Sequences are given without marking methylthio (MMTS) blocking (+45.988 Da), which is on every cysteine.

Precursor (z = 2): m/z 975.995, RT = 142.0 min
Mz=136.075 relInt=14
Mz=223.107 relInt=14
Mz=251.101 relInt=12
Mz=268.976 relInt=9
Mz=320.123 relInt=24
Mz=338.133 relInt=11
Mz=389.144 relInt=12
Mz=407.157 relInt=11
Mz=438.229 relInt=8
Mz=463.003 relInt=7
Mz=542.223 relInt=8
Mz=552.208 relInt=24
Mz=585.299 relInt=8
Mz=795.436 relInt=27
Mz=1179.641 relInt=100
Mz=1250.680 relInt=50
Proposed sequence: SYSSYIAPISSPLFYQK - 90%
Mods: none | Chemical formula: C93H135N19O27 | Monoisotopic mass: 1949.9775 Da | Bond coverage: 7 of 16 | Protein: Protein arginine N-methyltransferase HSL7 (HSL7, P38274) | Protein's organism: Saccharomyces cerevisiae | Precursor neutral mass: 1949.975 Da | Residues the ladder does not order: S1-Y2, S4-I6, P8-S11, P12-L13, Y15-K17
Identified fragments: 438.229 y3 +YQK, 585.299 y4 +F, 795.436 y6 +PL, 1179.641 y10, 1250.680 y11 +A, 251.101 b2 +SY, 338.133 b3 +S, 320.123 b3-H2O, 407.157 b4-H2O, 223.107 a2, 136.075 Y immonium

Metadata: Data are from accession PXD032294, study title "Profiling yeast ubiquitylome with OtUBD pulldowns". Organism: Saccharomyces cerevisiae. The study tests an affinity resin built from a high-affinity ubiquitin-binding domain (OtUBD) for enriching ubiquitylated proteins from budding yeast lysates. One experiment compares OtUBD resin with a control resin under native and denaturing lysis. A second compares OtUBD-enriched ubiquitylomes of wild-type yeast with E3 ligase deletion strains (bre1Δ, pib1Δ) by label-free quantitation. Experimental condition: material: whole cell lysate, affinity pulldown eluate; medium: YPD; time: mid-exponential phase. The proteins had been digested by trypsin. Mass spectrometer: Q Exactive.